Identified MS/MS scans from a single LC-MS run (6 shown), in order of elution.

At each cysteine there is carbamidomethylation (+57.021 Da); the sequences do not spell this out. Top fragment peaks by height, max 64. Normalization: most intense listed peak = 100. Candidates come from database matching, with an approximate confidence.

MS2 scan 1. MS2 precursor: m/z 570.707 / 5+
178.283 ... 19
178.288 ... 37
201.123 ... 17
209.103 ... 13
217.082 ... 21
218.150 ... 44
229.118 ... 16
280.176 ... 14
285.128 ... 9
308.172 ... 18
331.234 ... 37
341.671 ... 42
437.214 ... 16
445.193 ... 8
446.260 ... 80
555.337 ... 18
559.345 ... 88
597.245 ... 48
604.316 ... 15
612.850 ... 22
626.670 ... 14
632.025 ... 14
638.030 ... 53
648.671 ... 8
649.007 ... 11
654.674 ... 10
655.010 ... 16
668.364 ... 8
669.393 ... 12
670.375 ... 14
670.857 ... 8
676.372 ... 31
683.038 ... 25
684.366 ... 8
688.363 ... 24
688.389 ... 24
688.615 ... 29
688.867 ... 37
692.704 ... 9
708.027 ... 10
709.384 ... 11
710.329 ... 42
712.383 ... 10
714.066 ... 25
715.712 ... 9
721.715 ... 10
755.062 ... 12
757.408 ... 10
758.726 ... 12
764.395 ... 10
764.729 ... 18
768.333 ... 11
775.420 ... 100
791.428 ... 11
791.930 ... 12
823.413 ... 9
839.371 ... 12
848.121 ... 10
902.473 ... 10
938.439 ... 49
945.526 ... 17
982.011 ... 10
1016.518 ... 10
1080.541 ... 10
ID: VAHECILDIRPLKEETGISELDIAK
How sure: firm
Modifications: only the fixed ones | Elemental formula: C124H209N33O41S | Share of listed intensity explained: 64% | Cleavages seen: 17 of 24
Peak assignments:
178.283 ... 19 none
178.288 ... 37 none
201.123 ... 17 y2-NH3
209.103 ... 13 internal AH
217.082 ... 21 internal SE
218.150 ... 44 y2
229.118 ... 16 internal LD
280.176 ... 14 y5(2+)
285.128 ... 9 none
308.172 ... 18 b3
331.234 ... 37 y3
341.671 ... 42 none
437.214 ... 16 b4
445.193 ... 8 internal SELD
446.260 ... 80 y4
555.337 ... 18 none
559.345 ... 88 y5
597.245 ... 48 b5
604.316 ... 15 b10(2+)
612.850 ... 22 none
626.670 ... 14 none
632.025 ... 14 none
638.030 ... 53 y17(3+)
648.671 ... 8 none
649.007 ... 11 none
654.674 ... 10 b17(3+)
655.010 ... 16 b17(3+) iso1
668.364 ... 8 none
669.393 ... 12 none
670.375 ... 14 y6-H2O
670.857 ... 8 none
676.372 ... 31 y18(3+)
683.038 ... 25 none
684.366 ... 8 none
688.363 ... 24 none
688.389 ... 24 y6
688.615 ... 29 none
688.867 ... 37 none
692.704 ... 9 none
708.027 ... 10 none
709.384 ... 11 b12(2+)
710.329 ... 42 b6
712.383 ... 10 none
714.066 ... 25 y19(3+)
715.712 ... 9 none
721.715 ... 10 none
755.062 ... 12 none
757.408 ... 10 y7-H2O
758.726 ... 12 none
764.395 ... 10 b20(3+)
764.729 ... 18 b20(3+) iso1
768.333 ... 11 none
775.420 ... 100 y7
791.428 ... 11 none
791.930 ... 12 none
823.413 ... 9 b7
839.371 ... 12 none
848.121 ... 10 y22(3+)
902.473 ... 10 b15(2+)
938.439 ... 49 b8
945.526 ... 17 y9
982.011 ... 10 none
1016.518 ... 10 none
1080.541 ... 10 none

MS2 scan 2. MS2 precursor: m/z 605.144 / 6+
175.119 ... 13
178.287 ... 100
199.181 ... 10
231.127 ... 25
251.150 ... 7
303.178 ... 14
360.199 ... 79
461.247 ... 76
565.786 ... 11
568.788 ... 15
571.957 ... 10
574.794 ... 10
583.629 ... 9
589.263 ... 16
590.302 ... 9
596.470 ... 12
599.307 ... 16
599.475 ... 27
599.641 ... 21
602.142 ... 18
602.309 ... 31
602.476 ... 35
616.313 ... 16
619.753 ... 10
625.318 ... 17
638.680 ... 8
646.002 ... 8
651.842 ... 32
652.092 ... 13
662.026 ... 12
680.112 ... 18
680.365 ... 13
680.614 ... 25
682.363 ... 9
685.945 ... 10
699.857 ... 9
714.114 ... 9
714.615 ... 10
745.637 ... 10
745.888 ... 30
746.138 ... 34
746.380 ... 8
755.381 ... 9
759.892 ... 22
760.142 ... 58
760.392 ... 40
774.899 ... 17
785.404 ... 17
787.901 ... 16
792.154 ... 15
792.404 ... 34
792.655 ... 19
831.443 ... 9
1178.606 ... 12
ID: LAHQERPTAGSTLWLHLAENQLHLFDGETGQR
How sure: good
Modifications: none | Elemental formula: C159H245N49O49 | Share of listed intensity explained: 35% | Cleavages seen: 10 of 31
Peak assignments:
175.119 ... 13 y1
178.287 ... 100 none
199.181 ... 10 none
231.127 ... 25 y4(2+)
251.150 ... 7 none
303.178 ... 14 y2
360.199 ... 79 y3
461.247 ... 76 y4
565.786 ... 11 b11-H2O(2+)
568.788 ... 15 none
571.957 ... 10 none
574.794 ... 10 b11(2+)
583.629 ... 9 none
589.263 ... 16 none
590.302 ... 9 none
596.470 ... 12 none
599.307 ... 16 none
599.475 ... 27 none
599.641 ... 21 none
602.142 ... 18 prec-H2O(6+)
602.309 ... 31 prec-NH3(6+)
602.476 ... 35 prec-NH3(6+) iso1
616.313 ... 16 b12-H2O(2+)
619.753 ... 10 none
625.318 ... 17 b12(2+)
638.680 ... 8 none
646.002 ... 8 none
651.842 ... 32 none
652.092 ... 13 none
662.026 ... 12 none
680.112 ... 18 none
680.365 ... 13 none
680.614 ... 25 none
682.363 ... 9 none
685.945 ... 10 none
699.857 ... 9 none
714.114 ... 9 none
714.615 ... 10 none
745.637 ... 10 none
745.888 ... 30 none
746.138 ... 34 none
746.380 ... 8 none
755.381 ... 9 y19(3+)
759.892 ... 22 none
760.142 ... 58 none
760.392 ... 40 none
774.899 ... 17 b14(2+)
785.404 ... 17 b21(3+)
787.901 ... 16 none
792.154 ... 15 none
792.404 ... 34 none
792.655 ... 19 none
831.443 ... 9 b15(2+)
1178.606 ... 12 none

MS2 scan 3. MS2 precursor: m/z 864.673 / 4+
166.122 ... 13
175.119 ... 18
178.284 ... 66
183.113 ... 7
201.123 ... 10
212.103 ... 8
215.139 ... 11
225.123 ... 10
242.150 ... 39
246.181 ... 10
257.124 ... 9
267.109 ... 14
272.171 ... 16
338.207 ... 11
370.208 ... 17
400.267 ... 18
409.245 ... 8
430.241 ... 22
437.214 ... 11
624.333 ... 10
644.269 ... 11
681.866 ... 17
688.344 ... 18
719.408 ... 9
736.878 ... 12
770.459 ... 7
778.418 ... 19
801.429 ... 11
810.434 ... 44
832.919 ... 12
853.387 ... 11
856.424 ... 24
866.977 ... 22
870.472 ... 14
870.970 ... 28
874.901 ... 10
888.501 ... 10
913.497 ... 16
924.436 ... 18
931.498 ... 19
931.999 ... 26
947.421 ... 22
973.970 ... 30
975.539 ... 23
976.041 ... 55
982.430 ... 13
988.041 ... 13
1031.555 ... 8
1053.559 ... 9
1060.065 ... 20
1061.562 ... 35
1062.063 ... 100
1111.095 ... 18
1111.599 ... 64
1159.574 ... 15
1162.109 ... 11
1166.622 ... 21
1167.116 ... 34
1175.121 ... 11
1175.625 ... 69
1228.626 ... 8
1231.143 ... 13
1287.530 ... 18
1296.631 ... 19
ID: DGECIDALGAMGFGSIEIGTVTPRPQPGNDKPR
How sure: good
Modifications: only the fixed ones | Elemental formula: C146H235N43O50S2 | Share of listed intensity explained: 18% | Cleavages seen: 11 of 32
Peak assignments:
166.122 ... 13 none
175.119 ... 18 y1
178.284 ... 66 none
183.113 ... 7 none
201.123 ... 10 none
212.103 ... 8 none
215.139 ... 11 none
225.123 ... 10 none
242.150 ... 39 none
246.181 ... 10 none
257.124 ... 9 none
267.109 ... 14 none
272.171 ... 16 y2
338.207 ... 11 none
370.208 ... 17 none
400.267 ... 18 y3
409.245 ... 8 none
430.241 ... 22 none
437.214 ... 11 none
624.333 ... 10 none
644.269 ... 11 none
681.866 ... 17 y12(2+)
688.344 ... 18 none
719.408 ... 9 none
736.878 ... 12 none
770.459 ... 7 none
778.418 ... 19 none
801.429 ... 11 y15-H2O(2+)
810.434 ... 44 y15(2+)
832.919 ... 12 none
853.387 ... 11 none
856.424 ... 24 none
866.977 ... 22 y16(2+)
870.472 ... 14 none
870.970 ... 28 none
874.901 ... 10 none
888.501 ... 10 none
913.497 ... 16 none
924.436 ... 18 none
931.498 ... 19 y17(2+)
931.999 ... 26 y17(2+) iso1
947.421 ... 22 none
973.970 ... 30 none
975.539 ... 23 none
976.041 ... 55 none
982.430 ... 13 none
988.041 ... 13 y18(2+)
1031.555 ... 8 y19(2+)
1053.559 ... 9 none
1060.065 ... 20 y20(2+)
1061.562 ... 35 none
1062.063 ... 100 none
1111.095 ... 18 none
1111.599 ... 64 none
1159.574 ... 15 none
1162.109 ... 11 y22(2+)
1166.622 ... 21 none
1167.116 ... 34 none
1175.121 ... 11 none
1175.625 ... 69 none
1228.626 ... 8 none
1231.143 ... 13 none
1287.530 ... 18 none
1296.631 ... 19 none

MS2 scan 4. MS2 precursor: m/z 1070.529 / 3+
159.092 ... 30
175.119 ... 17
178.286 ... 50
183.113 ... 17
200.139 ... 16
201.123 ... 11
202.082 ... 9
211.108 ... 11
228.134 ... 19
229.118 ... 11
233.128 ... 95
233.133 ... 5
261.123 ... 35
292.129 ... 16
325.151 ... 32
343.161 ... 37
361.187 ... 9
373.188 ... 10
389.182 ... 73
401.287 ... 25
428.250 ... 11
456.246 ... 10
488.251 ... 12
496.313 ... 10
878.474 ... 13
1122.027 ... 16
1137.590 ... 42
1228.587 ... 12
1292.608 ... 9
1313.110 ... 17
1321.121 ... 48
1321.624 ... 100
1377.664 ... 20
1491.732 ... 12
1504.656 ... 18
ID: EVNLLGQNVNAWRGENYDGTTGSFADLLR
How sure: good
Modifications: none | Elemental formula: C139H213N41O47 | Share of listed intensity explained: 54% | Cleavages seen: 11 of 28
Peak assignments:
159.092 ... 30 Imm-W
175.119 ... 17 y1
178.286 ... 50 none
183.113 ... 17 none
200.139 ... 16 none
201.123 ... 11 a2
202.082 ... 9 none
211.108 ... 11 b2-H2O
228.134 ... 19 none
229.118 ... 11 b2
233.128 ... 95 none
233.133 ... 5 none
261.123 ... 35 none
292.129 ... 16 internal GSF
325.151 ... 32 b3-H2O
343.161 ... 37 b3
361.187 ... 9 none
373.188 ... 10 none
389.182 ... 73 none
401.287 ... 25 y3
428.250 ... 11 a4
456.246 ... 10 b4
488.251 ... 12 none
496.313 ... 10 none
878.474 ... 13 y8
1122.027 ... 16 y20(2+)
1137.590 ... 42 y11
1228.587 ... 12 y22(2+)
1292.608 ... 9 y23(2+)
1313.110 ... 17 none
1321.121 ... 48 y24(2+)
1321.624 ... 100 y24(2+) iso1
1377.664 ... 20 y25(2+)
1491.732 ... 12 none
1504.656 ... 18 none

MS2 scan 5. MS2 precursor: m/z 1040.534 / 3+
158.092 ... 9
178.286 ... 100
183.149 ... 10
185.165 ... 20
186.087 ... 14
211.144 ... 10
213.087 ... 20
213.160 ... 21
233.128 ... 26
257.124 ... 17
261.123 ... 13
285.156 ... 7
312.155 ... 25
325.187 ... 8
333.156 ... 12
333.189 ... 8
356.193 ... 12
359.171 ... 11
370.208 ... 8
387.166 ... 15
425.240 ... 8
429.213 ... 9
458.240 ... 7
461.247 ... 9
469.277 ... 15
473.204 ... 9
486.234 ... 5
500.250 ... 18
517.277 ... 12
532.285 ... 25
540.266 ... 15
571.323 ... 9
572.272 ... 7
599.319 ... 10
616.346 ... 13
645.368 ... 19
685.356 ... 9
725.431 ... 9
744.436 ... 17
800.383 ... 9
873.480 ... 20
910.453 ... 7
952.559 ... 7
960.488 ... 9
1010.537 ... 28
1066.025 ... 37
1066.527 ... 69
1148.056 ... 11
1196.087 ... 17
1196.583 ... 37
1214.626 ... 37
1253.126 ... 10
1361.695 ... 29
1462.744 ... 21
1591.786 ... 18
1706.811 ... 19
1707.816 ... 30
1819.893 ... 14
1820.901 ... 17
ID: IVANAFLPYPDVLDETFGFHEVIAQTGR
How sure: firm
Modifications: none | Elemental formula: C145H215N35O42 | Share of listed intensity explained: 66% | Cleavages seen: 18 of 27
Peak assignments:
158.092 ... 9 y1-NH3
178.286 ... 100 none
183.149 ... 10 none
185.165 ... 20 a2
186.087 ... 14 none
211.144 ... 10 none
213.087 ... 20 none
213.160 ... 21 b2
233.128 ... 26 none
257.124 ... 17 internal ANA
261.123 ... 13 none
285.156 ... 7 internal VAN
312.155 ... 25 internal PDV
325.187 ... 8 none
333.156 ... 12 internal NAF
333.189 ... 8 y3
356.193 ... 12 internal VANA
359.171 ... 11 none
370.208 ... 8 none
387.166 ... 15 none
425.240 ... 8 internal PDVL
429.213 ... 9 none
458.240 ... 7 none
461.247 ... 9 y4
469.277 ... 15 b5
473.204 ... 9 internal PYPD
486.234 ... 5 none
500.250 ... 18 none
517.277 ... 12 none
532.285 ... 25 y5
540.266 ... 15 internal PDVLD
571.323 ... 9 none
572.272 ... 7 internal PYPDV
599.319 ... 10 b6-NH3
616.346 ... 13 b6
645.368 ... 19 y6
685.356 ... 9 internal PYPDVL
725.431 ... 9 none
744.436 ... 17 y7
800.383 ... 9 none
873.480 ... 20 y8
910.453 ... 7 y16(2+)
952.559 ... 7 none
960.488 ... 9 none
1010.537 ... 28 y9
1066.025 ... 37 y19(2+)
1066.527 ... 69 y19(2+) iso1
1148.056 ... 11 none
1196.087 ... 17 y21(2+)
1196.583 ... 37 y21(2+) iso1
1214.626 ... 37 y11
1253.126 ... 10 none
1361.695 ... 29 y12
1462.744 ... 21 y13
1591.786 ... 18 y14
1706.811 ... 19 y15
1707.816 ... 30 y15 iso1
1819.893 ... 14 y16
1820.901 ... 17 y16 iso1

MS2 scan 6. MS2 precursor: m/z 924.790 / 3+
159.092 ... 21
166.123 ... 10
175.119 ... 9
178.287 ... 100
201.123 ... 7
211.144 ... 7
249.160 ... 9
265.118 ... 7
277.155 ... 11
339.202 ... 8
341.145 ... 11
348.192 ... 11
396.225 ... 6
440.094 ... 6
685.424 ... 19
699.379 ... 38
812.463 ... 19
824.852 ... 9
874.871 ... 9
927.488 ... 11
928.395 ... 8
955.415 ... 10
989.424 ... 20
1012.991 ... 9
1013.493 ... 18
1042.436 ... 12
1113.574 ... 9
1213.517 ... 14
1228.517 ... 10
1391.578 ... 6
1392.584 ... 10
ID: ATIDAYIPPQSLEEMWDIPGLQER
How sure: good
Modifications: none | Elemental formula: C124H190N30O40S | Share of listed intensity explained: 33% | Cleavages seen: 6 of 23
Peak assignments:
159.092 ... 21 Imm-W
166.123 ... 10 none
175.119 ... 9 y1
178.287 ... 100 none
201.123 ... 7 none
211.144 ... 7 none
249.160 ... 9 none
265.118 ... 7 none
277.155 ... 11 none
339.202 ... 8 none
341.145 ... 11 none
348.192 ... 11 internal AYI
396.225 ... 6 internal PGLQ
440.094 ... 6 none
685.424 ... 19 none
699.379 ... 38 y6
812.463 ... 19 y7
824.852 ... 9 none
874.871 ... 9 none
927.488 ... 11 y8
928.395 ... 8 none
955.415 ... 10 none
989.424 ... 20 none
1012.991 ... 9 y17(2+)
1013.493 ... 18 y17(2+) iso1
1042.436 ... 12 none
1113.574 ... 9 y9
1213.517 ... 14 none
1228.517 ... 10 none
1391.578 ... 6 none
1392.584 ... 10 none

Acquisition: The biological source of the sample is Escherichia coli. Conditions of this sample: run type: fraction series; strain: K12; material: affinity pull-down eluate from cell lysate; genotype: SPA-tagged yacL; treatment: anti-FLAG pull-down, bait YacL; extract: sulfo-SDA crosslinked tryptic peptides, peptide size exclusion fraction; fraction: SEC fraction 06. The enzyme used for digestion was trypsin. For these measurements the instrument was Orbitrap Fusion Lumos.